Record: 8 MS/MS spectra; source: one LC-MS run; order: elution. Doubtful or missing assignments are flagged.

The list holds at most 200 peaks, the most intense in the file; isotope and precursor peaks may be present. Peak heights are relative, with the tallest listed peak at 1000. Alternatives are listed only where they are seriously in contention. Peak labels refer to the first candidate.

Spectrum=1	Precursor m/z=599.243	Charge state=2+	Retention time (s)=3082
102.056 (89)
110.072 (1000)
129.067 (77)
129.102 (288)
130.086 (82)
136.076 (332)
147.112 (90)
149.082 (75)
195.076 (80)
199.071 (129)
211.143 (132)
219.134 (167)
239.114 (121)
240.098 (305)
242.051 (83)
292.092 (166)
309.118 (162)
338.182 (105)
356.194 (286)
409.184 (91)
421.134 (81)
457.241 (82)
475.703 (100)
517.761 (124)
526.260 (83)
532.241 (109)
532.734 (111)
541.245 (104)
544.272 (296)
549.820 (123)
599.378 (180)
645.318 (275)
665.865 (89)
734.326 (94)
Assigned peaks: 110.07 Imm-H; 240.10 b2-NH3; 544.27 y5; 356.19 y3; 645.32 y6; 219.13 y2; 239.11 b2-H2O; 338.18 y3-H2O; 102.06 Imm-E; 526.26 y5-H2O; 457.24 y4
Possible peptides:
1) QQS[Phospho]ETSTHSI 0.95
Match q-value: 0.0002 | Protein match: Ras GTPase-activating protein 3 (RASA3, Q14644) | Order not shown by the fragments: Q1-E4, S9-I10

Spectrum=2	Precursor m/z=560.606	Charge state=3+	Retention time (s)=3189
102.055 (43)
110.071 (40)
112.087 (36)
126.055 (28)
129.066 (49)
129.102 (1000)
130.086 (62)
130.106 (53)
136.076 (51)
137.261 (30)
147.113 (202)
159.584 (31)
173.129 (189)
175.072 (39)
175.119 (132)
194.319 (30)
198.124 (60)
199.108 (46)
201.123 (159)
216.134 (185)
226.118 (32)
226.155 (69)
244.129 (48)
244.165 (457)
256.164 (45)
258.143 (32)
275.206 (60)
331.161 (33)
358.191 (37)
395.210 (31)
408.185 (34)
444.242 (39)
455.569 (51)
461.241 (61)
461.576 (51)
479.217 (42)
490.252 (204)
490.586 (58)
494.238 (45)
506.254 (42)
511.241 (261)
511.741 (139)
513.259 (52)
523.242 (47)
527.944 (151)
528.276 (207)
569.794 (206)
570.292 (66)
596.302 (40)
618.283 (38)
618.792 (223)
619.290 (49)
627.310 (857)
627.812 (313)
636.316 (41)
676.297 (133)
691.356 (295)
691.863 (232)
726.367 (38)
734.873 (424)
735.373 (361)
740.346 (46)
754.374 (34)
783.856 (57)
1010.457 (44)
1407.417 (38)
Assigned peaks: 129.10 y1-H2O; 627.31 y11-H3PO4^2+; 244.17 y2; 734.87 y13-H3PO4^2+; 735.37 y13-H3PO4^2+ iso1; 627.81 y11-H3PO4^2+ iso1; 691.36 y12-H3PO4^2+; 691.86 y12-H3PO4^2+ iso1; 618.79 y10^2+; 528.28 y5-H3PO4; 569.79 y10-H3PO4^2+; 147.11 y1; 173.13 a2; 216.13 SK internal; 201.12 b2; 527.94 p-H3PO4^3+; 676.30 y11^2+; 226.16 y2-H2O; 570.29 y10-H3PO4^2+ iso1; 130.09 y1-NH3; 198.12 SK-H2O internal; 783.86 y13^2+; 130.11 y1-H2O iso1; 513.26 y9-H3PO4^2+; 619.29 y10^2+ iso1; 244.13 KD internal; 740.35 y12^2+; 102.06 Imm-E; 444.24 b4; 112.09 Imm-R-NH3; 754.37 y7-H3PO4; 331.16 SKD internal
Possible peptides:
1) LSKDLDRPESQS[Phospho]PK 0.85
2) LSKDLDRPES[Phospho]QSPK 0.10
Protein match: General transcription factor 3C polypeptide 2 (GTF3C2, Q8WUA4) | Order not shown by the fragments: L5-S12

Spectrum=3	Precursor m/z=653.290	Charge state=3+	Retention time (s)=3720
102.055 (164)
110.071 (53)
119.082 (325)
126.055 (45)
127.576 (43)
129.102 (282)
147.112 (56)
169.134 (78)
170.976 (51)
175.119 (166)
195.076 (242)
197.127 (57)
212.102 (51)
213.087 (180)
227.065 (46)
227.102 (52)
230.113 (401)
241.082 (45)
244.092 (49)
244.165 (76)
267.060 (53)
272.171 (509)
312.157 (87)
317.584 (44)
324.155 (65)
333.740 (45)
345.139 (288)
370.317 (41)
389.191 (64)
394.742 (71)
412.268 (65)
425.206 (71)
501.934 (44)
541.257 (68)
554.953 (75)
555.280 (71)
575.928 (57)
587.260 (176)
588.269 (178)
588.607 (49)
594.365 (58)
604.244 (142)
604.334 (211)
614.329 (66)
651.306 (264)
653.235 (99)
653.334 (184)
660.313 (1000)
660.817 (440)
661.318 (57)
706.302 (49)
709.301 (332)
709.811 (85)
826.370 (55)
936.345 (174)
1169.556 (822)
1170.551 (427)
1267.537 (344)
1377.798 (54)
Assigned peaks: 660.31 y12-H3PO4^2+; 660.82 y12-H3PO4^2+ iso1; 230.11 b2; 709.30 y12^2+; 345.14 b3; 129.10 y1-H2O; 213.09 b2-NH3; 102.06 Imm-E; 312.16 DPV internal; 541.26 b5; 614.33 y5; 324.16 PPE internal; 412.27 y3; 661.32 y12-H3PO4^2+ iso2; 147.11 y1; 110.07 Imm-H; 212.10 b2-H2O
Possible peptides:
1) TQDPVPPET[Phospho]PSDSDHKK 0.60
2) TQDPVPPETPS[Phospho]DSDHKK 0.25
Protein match: Mediator of RNA polymerase II transcription subunit 19 (MED19, A0JLT2)

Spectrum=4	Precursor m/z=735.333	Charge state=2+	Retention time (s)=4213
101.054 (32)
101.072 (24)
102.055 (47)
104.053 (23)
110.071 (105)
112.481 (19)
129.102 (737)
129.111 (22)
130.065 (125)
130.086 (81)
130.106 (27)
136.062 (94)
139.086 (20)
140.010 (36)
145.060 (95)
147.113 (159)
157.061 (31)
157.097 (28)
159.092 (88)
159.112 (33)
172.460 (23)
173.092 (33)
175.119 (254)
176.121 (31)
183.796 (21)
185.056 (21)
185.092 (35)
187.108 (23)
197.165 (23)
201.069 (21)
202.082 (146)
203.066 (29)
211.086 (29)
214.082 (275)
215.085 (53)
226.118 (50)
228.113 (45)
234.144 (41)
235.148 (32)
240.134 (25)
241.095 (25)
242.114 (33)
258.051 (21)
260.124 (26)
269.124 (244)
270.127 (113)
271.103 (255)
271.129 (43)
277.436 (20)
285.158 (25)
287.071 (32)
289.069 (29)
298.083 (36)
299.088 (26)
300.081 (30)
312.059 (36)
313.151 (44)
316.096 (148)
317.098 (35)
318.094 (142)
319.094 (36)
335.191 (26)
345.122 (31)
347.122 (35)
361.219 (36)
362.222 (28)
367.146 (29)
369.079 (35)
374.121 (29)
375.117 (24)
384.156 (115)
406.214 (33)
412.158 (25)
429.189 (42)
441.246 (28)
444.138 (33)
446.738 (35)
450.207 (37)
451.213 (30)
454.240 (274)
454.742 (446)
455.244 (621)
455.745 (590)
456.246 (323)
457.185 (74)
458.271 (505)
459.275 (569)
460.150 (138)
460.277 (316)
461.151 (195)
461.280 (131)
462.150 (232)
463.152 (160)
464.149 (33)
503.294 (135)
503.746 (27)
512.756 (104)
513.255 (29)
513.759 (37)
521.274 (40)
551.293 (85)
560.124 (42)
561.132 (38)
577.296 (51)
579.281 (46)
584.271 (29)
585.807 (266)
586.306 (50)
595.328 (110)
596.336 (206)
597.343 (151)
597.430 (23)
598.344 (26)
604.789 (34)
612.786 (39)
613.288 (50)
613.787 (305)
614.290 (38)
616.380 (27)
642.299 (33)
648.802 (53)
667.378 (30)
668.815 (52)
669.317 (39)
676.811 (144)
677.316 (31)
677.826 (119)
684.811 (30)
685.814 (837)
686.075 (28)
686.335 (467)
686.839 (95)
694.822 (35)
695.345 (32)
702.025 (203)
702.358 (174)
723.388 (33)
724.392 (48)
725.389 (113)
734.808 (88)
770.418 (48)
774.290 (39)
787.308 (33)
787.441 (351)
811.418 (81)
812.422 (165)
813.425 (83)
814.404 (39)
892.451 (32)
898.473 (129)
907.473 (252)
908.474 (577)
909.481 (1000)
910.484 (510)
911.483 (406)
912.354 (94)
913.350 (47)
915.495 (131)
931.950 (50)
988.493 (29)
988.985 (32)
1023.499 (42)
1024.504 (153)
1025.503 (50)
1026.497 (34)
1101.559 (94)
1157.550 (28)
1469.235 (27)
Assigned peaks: 129.10 y1-H2O; 686.34 p-H3PO4^2+; 787.44 y8; 585.81 y11-H3PO4^2+; 271.10 b3-H3PO4; 147.11 y1; 202.08 b2; 503.29 y5; 915.50 y9; 898.47 y9-NH3; 686.84 p-H3PO4^2+ iso1; 159.09 Imm-W; 551.29 y10^2+; 130.09 y1-NH3; 457.19 b4-H3PO4; 586.31 y11-H3PO4^2+ iso1; 613.29 b12-H3PO4^2+; 770.42 y8-NH3; 369.08 b3; 616.38 y6; 101.07 Imm-Q; 185.06 b2-NH3
Possible peptides:
1) SNS[Phospho]WQGNLGGNKK 0.98
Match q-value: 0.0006 | Protein match: Disintegrin and metalloproteinase domain-containing protein 22 (ADAM22, Q9P0K1) | Order not shown by the fragments: S1-N2, G6-N7, G9-K12

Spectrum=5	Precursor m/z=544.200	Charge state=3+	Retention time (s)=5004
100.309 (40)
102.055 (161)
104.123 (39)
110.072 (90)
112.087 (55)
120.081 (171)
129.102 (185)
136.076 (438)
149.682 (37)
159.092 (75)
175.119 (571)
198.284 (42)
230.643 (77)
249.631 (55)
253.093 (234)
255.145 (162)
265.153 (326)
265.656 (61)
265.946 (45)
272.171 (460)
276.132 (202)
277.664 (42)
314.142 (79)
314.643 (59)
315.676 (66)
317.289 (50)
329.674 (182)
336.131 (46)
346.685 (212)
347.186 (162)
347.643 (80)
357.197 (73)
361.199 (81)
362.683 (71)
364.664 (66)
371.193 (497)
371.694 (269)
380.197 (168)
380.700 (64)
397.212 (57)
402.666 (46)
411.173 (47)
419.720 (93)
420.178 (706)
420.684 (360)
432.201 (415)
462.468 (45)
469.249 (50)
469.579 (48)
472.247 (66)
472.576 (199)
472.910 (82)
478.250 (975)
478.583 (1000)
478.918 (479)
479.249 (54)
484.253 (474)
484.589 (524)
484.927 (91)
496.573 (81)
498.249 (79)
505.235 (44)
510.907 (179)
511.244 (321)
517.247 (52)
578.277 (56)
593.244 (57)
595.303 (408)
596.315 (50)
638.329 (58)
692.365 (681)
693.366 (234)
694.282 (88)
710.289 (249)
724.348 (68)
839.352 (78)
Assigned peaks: 420.18 y6^2+; 175.12 y1; 272.17 y2; 136.08 Imm-Y; 432.20 y3; 710.29 y5; 253.09 b2; 255.15 y2-NH3; 102.06 Imm-E; 110.07 Imm-H; 694.28 b7-H3PO4; 347.64 b7-H3PO4^2+; 839.35 y6; 112.09 Imm-R-NH3; 411.17 y6-H2O^2+; 336.13 b3-H3PO4
Possible peptides:
1) DHT[Phospho]VSGDEDYC[Carbamidomethyl]PR 0.60
2) DHTVS[Phospho]GDEDYC[Carbamidomethyl]PR 0.40
Protein match: Tyrosine-protein kinase BAZ1B (BAZ1B, Q9UIG0)

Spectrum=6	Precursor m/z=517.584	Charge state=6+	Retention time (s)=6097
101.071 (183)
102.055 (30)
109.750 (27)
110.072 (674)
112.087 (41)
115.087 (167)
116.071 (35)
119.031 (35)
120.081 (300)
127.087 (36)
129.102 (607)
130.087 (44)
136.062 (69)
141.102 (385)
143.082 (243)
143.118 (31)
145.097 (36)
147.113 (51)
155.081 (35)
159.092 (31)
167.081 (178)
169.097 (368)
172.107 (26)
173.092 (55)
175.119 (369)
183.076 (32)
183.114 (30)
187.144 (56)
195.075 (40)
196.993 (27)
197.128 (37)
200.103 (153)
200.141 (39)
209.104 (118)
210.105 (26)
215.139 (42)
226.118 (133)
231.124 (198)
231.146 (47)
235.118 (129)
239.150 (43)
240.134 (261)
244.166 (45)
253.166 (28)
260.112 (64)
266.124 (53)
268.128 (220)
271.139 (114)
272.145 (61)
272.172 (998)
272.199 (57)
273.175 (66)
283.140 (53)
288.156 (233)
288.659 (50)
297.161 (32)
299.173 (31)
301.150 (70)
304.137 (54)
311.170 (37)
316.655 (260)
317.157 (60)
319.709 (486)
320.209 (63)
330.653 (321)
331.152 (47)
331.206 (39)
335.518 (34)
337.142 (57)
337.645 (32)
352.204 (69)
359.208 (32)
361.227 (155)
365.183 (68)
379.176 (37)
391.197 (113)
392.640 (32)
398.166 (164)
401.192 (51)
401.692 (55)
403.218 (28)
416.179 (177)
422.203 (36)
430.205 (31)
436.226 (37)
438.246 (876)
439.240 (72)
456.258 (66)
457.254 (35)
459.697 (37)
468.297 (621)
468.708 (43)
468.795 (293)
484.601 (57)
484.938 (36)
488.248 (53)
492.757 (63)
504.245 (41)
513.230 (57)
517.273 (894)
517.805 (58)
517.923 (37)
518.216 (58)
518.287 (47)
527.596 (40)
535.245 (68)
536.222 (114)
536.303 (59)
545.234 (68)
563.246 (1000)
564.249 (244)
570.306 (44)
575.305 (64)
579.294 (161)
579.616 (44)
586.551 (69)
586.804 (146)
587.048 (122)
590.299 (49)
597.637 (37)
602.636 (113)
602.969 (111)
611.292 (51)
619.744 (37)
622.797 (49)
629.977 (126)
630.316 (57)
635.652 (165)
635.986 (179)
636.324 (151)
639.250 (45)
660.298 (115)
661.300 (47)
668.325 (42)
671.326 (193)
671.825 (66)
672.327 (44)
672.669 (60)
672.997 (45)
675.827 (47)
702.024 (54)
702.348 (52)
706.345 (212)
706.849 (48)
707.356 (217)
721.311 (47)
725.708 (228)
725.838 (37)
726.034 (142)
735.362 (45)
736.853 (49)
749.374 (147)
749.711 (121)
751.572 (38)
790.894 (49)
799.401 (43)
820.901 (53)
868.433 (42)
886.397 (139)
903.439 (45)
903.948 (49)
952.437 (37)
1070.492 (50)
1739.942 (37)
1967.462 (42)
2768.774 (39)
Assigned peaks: 563.25 b5; 272.17 y2; 438.25 y4-H3PO4; 110.07 Imm-H; 141.10 PA-CO internal; 175.12 y1; 169.10 PA internal; 330.65 b6^2+; 120.08 Imm-F; 240.13 PAA internal; 564.25 b5 iso1; 143.08 AA internal; 288.16 y5-H3PO4^2+; 671.33 y12-H3PO4^2+; 101.07 Imm-Q; 416.18 b4; 115.09 AA-CO internal; 398.17 b4-H2O; 200.10 AQ internal; 235.12 PH internal; 209.10 AH internal; 660.30 b6; 536.22 y4; 271.14 AAQ internal; 391.20 KDF internal; 301.15 b3; 352.20 y6-H3PO4^2+; 545.23 b5-H2O; 273.18 y2 iso1; 671.83 y12-H3PO4^2+ iso1; 575.31 y5-H3PO4; 337.14 y5^2+; 266.12 HQ internal; 283.14 b3-H2O; 488.25 KDFP internal; 401.19 y6^2+; 288.66 y5-H3PO4^2+ iso1; 590.30 b12-H2O^2+; 622.80 y11-H3PO4^2+; 661.30 b6 iso1; 331.15 b6^2+ iso1; 639.25 PHASMD internal; 672.33 y12-H3PO4^2+ iso2; 799.40 y14-H3PO4^2+; 668.33 y17^3+; 112.09 Imm-R-NH3; 379.18 b7^2+; 436.23 QVAH internal; 952.44 y16^2+; 311.17 PAAA internal; 337.65 y5^2+ iso1; 299.17 AQV internal; 172.11 AQ-CO internal; 210.11 AH internal iso1
Possible peptides:
1) GDKDFPPAAAQVAHQKPHASMDKHPS[Phospho]PR 0.99
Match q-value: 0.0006 | Protein match: Death-associated protein 1 (DAP, P51397) | Order not shown by the fragments: G1-K3, A8-Q11, A13-D22, P25-S26

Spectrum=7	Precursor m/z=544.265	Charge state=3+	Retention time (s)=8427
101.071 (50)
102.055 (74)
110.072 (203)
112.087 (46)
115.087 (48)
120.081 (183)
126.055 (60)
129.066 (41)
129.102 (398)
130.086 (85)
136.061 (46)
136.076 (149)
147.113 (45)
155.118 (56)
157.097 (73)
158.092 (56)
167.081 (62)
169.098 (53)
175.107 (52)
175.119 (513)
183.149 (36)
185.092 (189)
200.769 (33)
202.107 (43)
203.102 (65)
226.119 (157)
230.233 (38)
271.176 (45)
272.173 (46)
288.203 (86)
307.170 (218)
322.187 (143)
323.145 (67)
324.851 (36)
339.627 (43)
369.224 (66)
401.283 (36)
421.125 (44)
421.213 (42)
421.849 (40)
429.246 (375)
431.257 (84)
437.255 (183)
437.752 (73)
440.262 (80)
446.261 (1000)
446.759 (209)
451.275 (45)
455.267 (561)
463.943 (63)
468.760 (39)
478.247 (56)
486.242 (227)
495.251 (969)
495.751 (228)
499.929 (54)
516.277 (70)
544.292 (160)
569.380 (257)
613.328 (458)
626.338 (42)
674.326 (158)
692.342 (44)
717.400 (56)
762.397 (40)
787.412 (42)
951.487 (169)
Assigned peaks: 613.33 y6; 129.10 y1-H2O; 429.25 y4; 307.17 y6^2+; 226.12 b3; 130.09 y1-NH3; 516.28 y5; 101.07 a2; 147.11 y1; 129.07 b2
Possible peptides:
1) GAPSS[Phospho]PATGVLPSPQGK 0.50
2) GAPSSPAT[Phospho]GVLPSPQGK 0.25
3) GAPS[Phospho]SPATGVLPSPQGK 0.15
Protein match: Nucleoporin NUP188 (NUP188, Q5SRE5)

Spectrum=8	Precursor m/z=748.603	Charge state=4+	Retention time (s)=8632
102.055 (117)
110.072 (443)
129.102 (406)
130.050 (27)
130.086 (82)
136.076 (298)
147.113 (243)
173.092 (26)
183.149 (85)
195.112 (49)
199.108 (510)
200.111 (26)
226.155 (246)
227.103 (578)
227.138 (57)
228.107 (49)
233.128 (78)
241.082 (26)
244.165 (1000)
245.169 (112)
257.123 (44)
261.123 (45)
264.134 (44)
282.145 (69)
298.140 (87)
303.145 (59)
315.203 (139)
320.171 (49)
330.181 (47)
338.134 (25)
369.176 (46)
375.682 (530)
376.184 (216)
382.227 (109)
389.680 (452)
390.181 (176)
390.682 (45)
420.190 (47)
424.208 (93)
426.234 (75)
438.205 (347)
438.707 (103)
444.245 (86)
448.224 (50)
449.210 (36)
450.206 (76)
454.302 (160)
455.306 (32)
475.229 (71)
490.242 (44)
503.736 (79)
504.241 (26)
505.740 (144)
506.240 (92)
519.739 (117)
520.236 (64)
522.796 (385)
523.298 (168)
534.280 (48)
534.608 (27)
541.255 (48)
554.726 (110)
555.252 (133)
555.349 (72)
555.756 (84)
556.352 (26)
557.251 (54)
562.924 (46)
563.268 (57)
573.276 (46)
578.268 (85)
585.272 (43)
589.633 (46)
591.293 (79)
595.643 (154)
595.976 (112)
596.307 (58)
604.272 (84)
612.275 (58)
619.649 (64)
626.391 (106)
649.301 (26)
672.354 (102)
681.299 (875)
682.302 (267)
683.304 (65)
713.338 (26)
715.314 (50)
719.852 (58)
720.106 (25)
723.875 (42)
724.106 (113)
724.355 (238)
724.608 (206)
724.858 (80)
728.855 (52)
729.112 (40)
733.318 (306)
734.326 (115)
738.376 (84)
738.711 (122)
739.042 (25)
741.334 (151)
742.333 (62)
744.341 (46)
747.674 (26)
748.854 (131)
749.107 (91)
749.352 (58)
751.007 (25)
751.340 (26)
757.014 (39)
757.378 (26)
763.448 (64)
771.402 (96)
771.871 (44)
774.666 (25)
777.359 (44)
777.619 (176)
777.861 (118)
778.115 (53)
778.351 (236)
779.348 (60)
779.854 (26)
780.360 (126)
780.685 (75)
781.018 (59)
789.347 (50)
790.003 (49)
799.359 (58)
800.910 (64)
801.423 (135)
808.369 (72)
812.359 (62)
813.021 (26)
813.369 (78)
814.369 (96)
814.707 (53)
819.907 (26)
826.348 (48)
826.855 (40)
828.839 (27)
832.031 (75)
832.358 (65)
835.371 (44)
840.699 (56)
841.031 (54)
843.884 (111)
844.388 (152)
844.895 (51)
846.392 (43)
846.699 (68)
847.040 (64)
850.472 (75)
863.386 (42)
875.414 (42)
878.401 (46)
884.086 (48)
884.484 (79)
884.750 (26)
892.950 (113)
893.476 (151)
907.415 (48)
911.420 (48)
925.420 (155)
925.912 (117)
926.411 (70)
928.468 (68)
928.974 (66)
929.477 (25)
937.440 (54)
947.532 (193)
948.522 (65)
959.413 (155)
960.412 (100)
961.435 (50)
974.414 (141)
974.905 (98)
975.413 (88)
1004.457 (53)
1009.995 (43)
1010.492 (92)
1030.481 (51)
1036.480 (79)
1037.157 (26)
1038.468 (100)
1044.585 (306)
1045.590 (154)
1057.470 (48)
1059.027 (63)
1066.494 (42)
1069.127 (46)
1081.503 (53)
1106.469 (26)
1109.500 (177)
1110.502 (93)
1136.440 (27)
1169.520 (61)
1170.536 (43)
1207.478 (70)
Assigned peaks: 244.17 y2; 681.30 b5-H3PO4; 199.11 TP internal; 389.68 b6-H3PO4^2+; 110.07 Imm-H; 129.10 y1-H2O; 522.80 y10^2+; 438.21 b7-H3PO4^2+; 1044.59 y10; 136.08 Imm-Y; 682.30 b5-H3PO4 iso1; 226.16 y2-H2O; 147.11 y1; 724.36 p-H3PO4^4+ iso1; 778.35 b6-H3PO4; 724.61 p-H3PO4^4+ iso2; 947.53 y9; 1109.50 b9-H3PO4; 390.18 b6-H3PO4^2+ iso1; 523.30 y10^2+ iso1; 454.30 y4; 925.42 b15-H3PO4^2+; 595.64 y16^3+; 1045.59 y10 iso1; 844.39 b14-H3PO4^2+ iso1; 741.33 PSHQQY internal; 974.41 b15^2+; 555.25 b9-H3PO4^2+; 738.71 y20^3+ iso1; 102.06 Imm-E; 519.74 b8-H3PO4^2+; 724.11 p-H3PO4^4+; 892.95 y16^2+; 595.98 y16^3+ iso1; 245.17 y2 iso1; 843.88 b14-H3PO4^2+; 382.23 y7^2+; 626.39 y6; 438.71 b7-H3PO4^2+ iso1; 1038.47 b8-H3PO4; 1110.50 b9-H3PO4 iso1; 1010.49 y18^2+ iso1; 578.27 PSHQQ internal; 555.76 b9-H3PO4^2+ iso1; 738.38 y20^3+; 130.09 y1-NH3; 724.86 p-H3PO4^4+ iso3; 233.13 PY-CO internal; 450.21 PSHQ internal; 850.47 y8; 555.35 y5; 1207.48 b9; 282.15 PPS internal; 846.70 b21^3+; 928.47 y17^2+; 928.97 y17^2+ iso1; 683.30 b5-H3PO4 iso2; 847.04 b21^3+ iso1; 800.91 y14^2+; 763.45 y7; 520.24 b8-H3PO4^2+ iso1; 742.33 PSHQQY internal iso1; 779.35 b6-H3PO4 iso1; 303.15 b2-NH3; 596.31 y16^3+ iso2; 612.28 b4; 227.14 y2-NH3; 844.90 b14-H3PO4^2+ iso2; 789.35 b19^3+; 320.17 b2; 195.11 PP internal; 534.28 y14^3+; 420.19 QQY internal; 744.34 p-NH3^4+; 390.68 b6-H3PO4^2+ iso2; 261.12 PY internal; 490.24 PPSHA internal; 264.13 PPS-H2O internal; 257.12 QQ internal; 1010.00 y18^2+; 875.41 b7-H3PO4; 723.88 y13-NH3^2+; 449.21 b3; 455.31 y4 iso1; 828.84 b13^2+; 1136.44 b8; 200.11 TP internal iso1; 173.09 AT internal; 1106.47 b18-NH3^2+; 813.02 b20^3+; 556.35 y5 iso1; 929.48 y17^2+ iso2; 739.04 y20^3+ iso2
Possible peptides:
1) YREYS[Phospho]PPYAPSHQQYPPSHATPLPK 0.99
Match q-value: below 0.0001 | Protein match: Zinc finger CCCH domain-containing protein 4 (ZC3H4, Q9UPT8) | Order not shown by the fragments: Y1-R2, P10-S11, H12-Q13, Q14-Y15, P22-L23

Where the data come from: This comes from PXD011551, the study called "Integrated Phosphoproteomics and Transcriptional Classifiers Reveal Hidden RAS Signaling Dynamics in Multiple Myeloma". The sample was obtained from Homo sapiens. Sample details: health: multiple myeloma; strain: AMO-1; extract: phosphopeptide enrichment (Fe3+-IMAC). Proteolytic enzyme: trypsin. How were the spectra acquired? On Q Exactive Plus, using HCD.